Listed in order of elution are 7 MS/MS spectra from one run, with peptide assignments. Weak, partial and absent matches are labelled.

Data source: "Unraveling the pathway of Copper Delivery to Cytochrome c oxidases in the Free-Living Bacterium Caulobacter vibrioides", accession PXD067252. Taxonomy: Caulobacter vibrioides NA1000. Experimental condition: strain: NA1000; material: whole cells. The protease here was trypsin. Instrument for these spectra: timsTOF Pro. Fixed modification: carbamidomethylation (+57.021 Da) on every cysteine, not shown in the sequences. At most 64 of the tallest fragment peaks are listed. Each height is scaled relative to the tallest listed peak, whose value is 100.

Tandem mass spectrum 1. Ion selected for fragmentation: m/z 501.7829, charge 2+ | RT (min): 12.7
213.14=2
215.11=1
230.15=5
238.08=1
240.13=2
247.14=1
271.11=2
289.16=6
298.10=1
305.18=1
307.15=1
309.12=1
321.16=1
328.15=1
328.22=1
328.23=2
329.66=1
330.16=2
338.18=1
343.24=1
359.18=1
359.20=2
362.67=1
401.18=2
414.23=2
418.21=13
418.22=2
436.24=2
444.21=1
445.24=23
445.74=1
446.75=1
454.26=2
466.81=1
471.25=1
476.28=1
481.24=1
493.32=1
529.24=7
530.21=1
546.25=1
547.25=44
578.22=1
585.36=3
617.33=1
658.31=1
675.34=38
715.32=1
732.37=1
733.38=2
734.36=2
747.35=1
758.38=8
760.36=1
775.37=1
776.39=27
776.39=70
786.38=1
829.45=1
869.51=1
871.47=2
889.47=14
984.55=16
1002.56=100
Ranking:
1. ILTKEEGGR [0.99]
Formula: C42H75N13O15; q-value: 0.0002; Protein: Elongation factor Tu (tufA, Q99QM0); Residues the ladder does not order: G7-R9
Fragment assignments:
213.14=2 = ?
215.11=1 = y2-NH3
230.15=5 = int. TK
238.08=1 = ?
240.13=2 = ?
247.14=1 = ?
271.11=2 = ?
289.16=6 = y3
298.10=1 = ?
305.18=1 = ?
307.15=1 = ?
309.12=1 = ?
321.16=1 = ?
328.15=1 = ?
328.22=1 = ?
328.23=2 = b3
329.66=1 = y6-NH3++
330.16=2 = ?
338.18=1 = ?
343.24=1 = int. LTK
359.18=1 = ?
359.20=2 = int. TKE
362.67=1 = ?
401.18=2 = y4-NH3
414.23=2 = ?
418.21=13 = y4
418.22=2 = ?
436.24=2 = y8-H2O++
444.21=1 = ?
445.24=23 = y8++
445.74=1 = ?
446.75=1 = ?
454.26=2 = ?
466.81=1 = ?
471.25=1 = ?
476.28=1 = ?
481.24=1 = ?
493.32=1 = ?
529.24=7 = y5-H2O
530.21=1 = y5-NH3
546.25=1 = ?
547.25=44 = y5
578.22=1 = ?
585.36=3 = b5
617.33=1 = ?
658.31=1 = y6-NH3
675.34=38 = y6
715.32=1 = ?
732.37=1 = ?
733.38=2 = ?
734.36=2 = ?
747.35=1 = ?
758.38=8 = y7-H2O
760.36=1 = ?
775.37=1 = ?
776.39=27 = ?
776.39=70 = y7
786.38=1 = ?
829.45=1 = ?
869.51=1 = ?
871.47=2 = y8-H2O
889.47=14 = y8
984.55=16 = ?
1002.56=100 = p

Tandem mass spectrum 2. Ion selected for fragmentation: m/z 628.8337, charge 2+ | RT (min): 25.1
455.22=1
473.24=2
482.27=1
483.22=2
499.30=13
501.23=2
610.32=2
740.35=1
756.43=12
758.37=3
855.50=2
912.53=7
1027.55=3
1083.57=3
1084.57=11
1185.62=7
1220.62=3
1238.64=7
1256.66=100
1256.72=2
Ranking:
1. ATGDGVKEPLNR [0.99]
Formula: C52H89N17O19; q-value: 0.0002; Protein: Outer membrane protein (CCNA_03609, A0A0H3CCM9); Residues the ladder does not order: K7-E8, P9-R12
Fragment assignments:
455.22=1 = ?
473.24=2 = a6
482.27=1 = y4-NH3
483.22=2 = b6-H2O
499.30=13 = y4
501.23=2 = b6
610.32=2 = ?
740.35=1 = b8-H2O
756.43=12 = y6
758.37=3 = b8
855.50=2 = y7
912.53=7 = y8
1027.55=3 = y9
1083.57=3 = ?
1084.57=11 = y10
1185.62=7 = y11
1220.62=3 = ?
1238.64=7 = ?
1256.66=100 = p
1256.72=2 = ?

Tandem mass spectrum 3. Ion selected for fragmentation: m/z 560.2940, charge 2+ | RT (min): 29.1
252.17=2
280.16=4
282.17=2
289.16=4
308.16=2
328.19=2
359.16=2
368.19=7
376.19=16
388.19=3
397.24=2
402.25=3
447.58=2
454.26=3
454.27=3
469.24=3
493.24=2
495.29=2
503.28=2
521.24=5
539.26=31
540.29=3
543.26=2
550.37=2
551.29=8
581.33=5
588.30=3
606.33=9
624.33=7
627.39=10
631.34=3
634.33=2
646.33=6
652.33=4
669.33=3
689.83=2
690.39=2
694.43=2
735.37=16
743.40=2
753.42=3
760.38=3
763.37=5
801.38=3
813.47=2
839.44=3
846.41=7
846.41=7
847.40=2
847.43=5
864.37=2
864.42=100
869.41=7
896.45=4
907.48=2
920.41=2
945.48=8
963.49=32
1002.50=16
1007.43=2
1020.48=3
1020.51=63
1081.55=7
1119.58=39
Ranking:
1. VGVET(-h2o)LYSGGR [0.90]
Formula: C49H78N14O16; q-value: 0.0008; Protein: Stomatin/prohibitin-related protein (CCNA_02619, A0A0H3CA87); Residues the ladder does not order: G9-R11
Fragment assignments:
252.17=2 = ?
280.16=4 = ?
282.17=2 = ?
289.16=4 = y3
308.16=2 = ?
328.19=2 = ?
359.16=2 = y4-NH3
368.19=7 = y7++
376.19=16 = y4
388.19=3 = ?
397.24=2 = ?
402.25=3 = ?
447.58=2 = ?
454.26=3 = ?
454.27=3 = ?
469.24=3 = ?
493.24=2 = ?
495.29=2 = ?
503.28=2 = ?
521.24=5 = y5-H2O
539.26=31 = y5
540.29=3 = ?
543.26=2 = ?
550.37=2 = ?
551.29=8 = p-H2O++
581.33=5 = b6
588.30=3 = ?
606.33=9 = ?
624.33=7 = ?
627.39=10 = ?
631.34=3 = ?
634.33=2 = y6-H2O
646.33=6 = ?
652.33=4 = y6
669.33=3 = ?
689.83=2 = ?
690.39=2 = ?
694.43=2 = ?
735.37=16 = y7
743.40=2 = ?
753.42=3 = ?
760.38=3 = ?
763.37=5 = ?
801.38=3 = ?
813.47=2 = ?
839.44=3 = ?
846.41=7 = ?
846.41=7 = y8-H2O
847.40=2 = y8-NH3
847.43=5 = ?
864.37=2 = ?
864.42=100 = y8
869.41=7 = ?
896.45=4 = ?
907.48=2 = ?
920.41=2 = ?
945.48=8 = ?
963.49=32 = y9
1002.50=16 = y10-H2O
1007.43=2 = ?
1020.48=3 = ?
1020.51=63 = y10
1081.55=7 = ?
1119.58=39 = p

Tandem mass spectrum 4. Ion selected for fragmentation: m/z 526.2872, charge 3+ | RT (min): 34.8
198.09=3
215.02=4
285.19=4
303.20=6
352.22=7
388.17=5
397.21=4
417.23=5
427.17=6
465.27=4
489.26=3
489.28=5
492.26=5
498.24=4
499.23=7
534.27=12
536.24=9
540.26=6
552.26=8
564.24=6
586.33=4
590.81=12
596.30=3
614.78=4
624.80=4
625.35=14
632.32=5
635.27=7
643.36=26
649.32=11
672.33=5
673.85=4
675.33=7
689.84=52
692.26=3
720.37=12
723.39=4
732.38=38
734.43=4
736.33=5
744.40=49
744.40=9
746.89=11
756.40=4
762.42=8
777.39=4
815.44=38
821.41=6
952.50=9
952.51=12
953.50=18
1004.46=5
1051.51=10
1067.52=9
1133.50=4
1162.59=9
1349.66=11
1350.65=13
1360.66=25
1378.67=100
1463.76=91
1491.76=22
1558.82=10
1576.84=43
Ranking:
1. LLST(-h2o)IDHATGPWGVK [0.80]
2. LLS(-h2o)TIDHATGPWGVK [0.10]
Protein: Protein QmcA (CCNA_03485, A0A0H3CDE5)
Fragment assignments (best match):
198.09=3 = ?
215.02=4 = ?
285.19=4 = y3-H2O
303.20=6 = y3
352.22=7 = ?
388.17=5 = ?
397.21=4 = ?
417.23=5 = b8++
427.17=6 = ?
465.27=4 = ?
489.26=3 = ?
489.28=5 = y4
492.26=5 = ?
498.24=4 = ?
499.23=7 = ?
534.27=12 = y10++
536.24=9 = ?
540.26=6 = ?
552.26=8 = ?
564.24=6 = ?
586.33=4 = y5
590.81=12 = y11++
596.30=3 = ?
614.78=4 = ?
624.80=4 = ?
625.35=14 = b6
632.32=5 = y12++
635.27=7 = ?
643.36=26 = y6
649.32=11 = ?
672.33=5 = ?
673.85=4 = ?
675.33=7 = ?
689.84=52 = ?
692.26=3 = ?
720.37=12 = ?
723.39=4 = y14-H2O++
732.38=38 = y14++
734.43=4 = ?
736.33=5 = ?
744.40=49 = ?
744.40=9 = y7
746.89=11 = ?
756.40=4 = ?
762.42=8 = b7
777.39=4 = ?
815.44=38 = y8
821.41=6 = ?
952.50=9 = y9
952.51=12 = ?
953.50=18 = ?
1004.46=5 = ?
1051.51=10 = ?
1067.52=9 = y10
1133.50=4 = ?
1162.59=9 = y11-H2O
1349.66=11 = ?
1350.65=13 = ?
1360.66=25 = ?
1378.67=100 = ?
1463.76=91 = y14
1491.76=22 = ?
1558.82=10 = ?
1576.84=43 = p

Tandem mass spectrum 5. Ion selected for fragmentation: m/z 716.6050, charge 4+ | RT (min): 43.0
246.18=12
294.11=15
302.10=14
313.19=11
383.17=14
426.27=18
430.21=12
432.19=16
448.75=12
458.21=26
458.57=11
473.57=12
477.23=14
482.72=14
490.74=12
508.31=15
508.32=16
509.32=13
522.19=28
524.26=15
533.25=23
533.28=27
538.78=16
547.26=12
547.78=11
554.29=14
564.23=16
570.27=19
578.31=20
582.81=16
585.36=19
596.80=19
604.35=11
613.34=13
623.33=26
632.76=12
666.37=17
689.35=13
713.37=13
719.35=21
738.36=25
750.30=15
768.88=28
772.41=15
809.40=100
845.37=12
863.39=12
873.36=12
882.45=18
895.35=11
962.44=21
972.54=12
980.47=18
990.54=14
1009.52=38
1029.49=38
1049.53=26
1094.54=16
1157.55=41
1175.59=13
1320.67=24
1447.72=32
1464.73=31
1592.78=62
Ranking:
1. EYVGHGHTVIVQSGAGLGAGYADDVYVK at M+1 [0.85]
2. other [0.15]
Formula: C128H192N34O41; Protein: Alanine dehydrogenase (CCNA_03689, A0A0H3CC84); Residues the ladder does not order: E1-V9, I10-V11, S13-G14, A15-G16, G18-A19, G20-Y21, V25-Y26, V27-K28
Fragment assignments:
246.18=12 = y2
294.11=15 = ?
302.10=14 = int. ADD
313.19=11 = ?
383.17=14 = ?
426.27=18 = ?
430.21=12 = ?
432.19=16 = b8-H2O++
448.75=12 = ?
458.21=26 = ?
458.57=11 = ?
473.57=12 = ?
477.23=14 = ?
482.72=14 = ?
490.74=12 = b9++
508.31=15 = y4
508.32=16 = ?
509.32=13 = ?
522.19=28 = ?
524.26=15 = ?
533.25=23 = ?
533.28=27 = ?
538.78=16 = ?
547.26=12 = ?
547.78=11 = ?
554.29=14 = ?
564.23=16 = ?
570.27=19 = y11-H2O++
578.31=20 = ?
582.81=16 = ?
585.36=19 = ?
596.80=19 = b11++
604.35=11 = ?
613.34=13 = ?
623.33=26 = y5
632.76=12 = ?
666.37=17 = ?
689.35=13 = ?
713.37=13 = ?
719.35=21 = y15-H2O++
738.36=25 = y6
750.30=15 = ?
768.88=28 = ?
772.41=15 = ?
809.40=100 = y7
845.37=12 = ?
863.39=12 = b8-H2O
873.36=12 = ?
882.45=18 = ?
895.35=11 = ?
962.44=21 = b9-H2O
972.54=12 = ?
980.47=18 = b9
990.54=14 = ?
1009.52=38 = ?
1029.49=38 = y9
1049.53=26 = ?
1094.54=16 = ?
1157.55=41 = y11
1175.59=13 = ?
1320.67=24 = b12
1447.72=32 = b14-NH3
1464.73=31 = b14
1592.78=62 = b16

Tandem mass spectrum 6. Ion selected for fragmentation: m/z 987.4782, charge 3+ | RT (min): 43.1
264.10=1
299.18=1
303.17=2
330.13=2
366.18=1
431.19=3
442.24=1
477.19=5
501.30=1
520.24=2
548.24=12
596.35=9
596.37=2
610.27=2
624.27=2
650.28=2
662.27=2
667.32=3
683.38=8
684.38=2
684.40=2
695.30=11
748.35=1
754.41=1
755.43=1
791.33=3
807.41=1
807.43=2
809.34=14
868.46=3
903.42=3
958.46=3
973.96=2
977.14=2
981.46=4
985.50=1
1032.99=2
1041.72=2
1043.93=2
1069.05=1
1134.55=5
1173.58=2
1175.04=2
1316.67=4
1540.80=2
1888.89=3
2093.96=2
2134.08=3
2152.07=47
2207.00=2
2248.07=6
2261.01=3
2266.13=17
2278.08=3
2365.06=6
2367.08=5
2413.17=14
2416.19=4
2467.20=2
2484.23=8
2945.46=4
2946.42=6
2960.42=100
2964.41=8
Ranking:
1. AEEFAFNPSQDLATGNLT(-h2o)GFNASPPVAGR [0.30]
2. AEEFAFNPSQDLAT(-h2o)GNLTGFNASPPVAGR [0.05]
3. other [0.65]
Fragment assignments (best match):
264.10=1 = ?
299.18=1 = ?
303.17=2 = y3
330.13=2 = b3
366.18=1 = int. FAF
431.19=3 = ?
442.24=1 = ?
477.19=5 = b4
501.30=1 = ?
520.24=2 = a5
548.24=12 = b5
596.35=9 = y6
596.37=2 = ?
610.27=2 = ?
624.27=2 = ?
650.28=2 = ?
662.27=2 = ?
667.32=3 = ?
683.38=8 = y7
684.38=2 = ?
684.40=2 = ?
695.30=11 = b6
748.35=1 = ?
754.41=1 = y8
755.43=1 = ?
791.33=3 = b7-H2O
807.41=1 = ?
807.43=2 = ?
809.34=14 = b7
868.46=3 = y9
903.42=3 = ?
958.46=3 = ?
973.96=2 = ?
977.14=2 = ?
981.46=4 = p-H2O+++
985.50=1 = ?
1032.99=2 = ?
1041.72=2 = ?
1043.93=2 = ?
1069.05=1 = ?
1134.55=5 = ?
1173.58=2 = ?
1175.04=2 = ?
1316.67=4 = ?
1540.80=2 = y16
1888.89=3 = b18
2093.96=2 = ?
2134.08=3 = y22-H2O
2152.07=47 = y22
2207.00=2 = b21
2248.07=6 = y23-H2O
2261.01=3 = b22-NH3
2266.13=17 = y23
2278.08=3 = b22
2365.06=6 = b23
2367.08=5 = ?
2413.17=14 = y24
2416.19=4 = ?
2467.20=2 = y25-NH3
2484.23=8 = y25
2945.46=4 = ?
2946.42=6 = ?
2960.42=100 = p
2964.41=8 = ?

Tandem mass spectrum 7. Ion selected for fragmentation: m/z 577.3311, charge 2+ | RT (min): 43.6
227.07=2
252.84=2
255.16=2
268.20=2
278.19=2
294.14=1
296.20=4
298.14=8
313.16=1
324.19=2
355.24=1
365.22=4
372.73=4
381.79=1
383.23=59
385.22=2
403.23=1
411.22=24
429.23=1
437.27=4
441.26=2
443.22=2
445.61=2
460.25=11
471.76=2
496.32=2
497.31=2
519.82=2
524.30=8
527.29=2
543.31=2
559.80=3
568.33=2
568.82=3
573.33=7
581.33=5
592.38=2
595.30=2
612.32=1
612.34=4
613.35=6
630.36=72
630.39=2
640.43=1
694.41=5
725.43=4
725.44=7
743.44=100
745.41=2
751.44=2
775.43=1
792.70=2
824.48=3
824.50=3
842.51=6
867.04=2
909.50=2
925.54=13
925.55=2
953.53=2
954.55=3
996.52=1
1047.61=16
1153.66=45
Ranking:
1. DLT(-h2o)VLGLGLDR [0.90]
Formula: C51H88N14O16; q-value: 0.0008; Protein: TonB-dependent receptor (CCNA_03023, A0A0H3CAJ6); Residues the ladder does not order: L9-R11
Fragment assignments:
227.07=2 = ?
252.84=2 = ?
255.16=2 = ?
268.20=2 = ?
278.19=2 = int. LT(-h2o)V-H2O
294.14=1 = b3-H2O
296.20=4 = int. LT(-h2o)V
298.14=8 = ?
313.16=1 = ?
324.19=2 = ?
355.24=1 = ?
365.22=4 = ?
372.73=4 = ?
381.79=1 = ?
383.23=59 = a4
385.22=2 = y3-H2O
403.23=1 = y3
411.22=24 = b4
429.23=1 = ?
437.27=4 = ?
441.26=2 = ?
443.22=2 = y4-NH3
445.61=2 = ?
460.25=11 = y4
471.76=2 = ?
496.32=2 = ?
497.31=2 = ?
519.82=2 = y10++
524.30=8 = b5
527.29=2 = ?
543.31=2 = ?
559.80=3 = ?
568.33=2 = p-H2O++
568.82=3 = p-NH3++
573.33=7 = y5
581.33=5 = b6
592.38=2 = ?
595.30=2 = ?
612.32=1 = ?
612.34=4 = y6-H2O
613.35=6 = ?
630.36=72 = y6
630.39=2 = ?
640.43=1 = ?
694.41=5 = b7
725.43=4 = y7-H2O
725.44=7 = ?
743.44=100 = y7
745.41=2 = ?
751.44=2 = b8
775.43=1 = ?
792.70=2 = ?
824.48=3 = ?
824.50=3 = y8-H2O
842.51=6 = y8
867.04=2 = ?
909.50=2 = ?
925.54=13 = ?
925.55=2 = y9
953.53=2 = ?
954.55=3 = ?
996.52=1 = ?
1047.61=16 = ?
1153.66=45 = p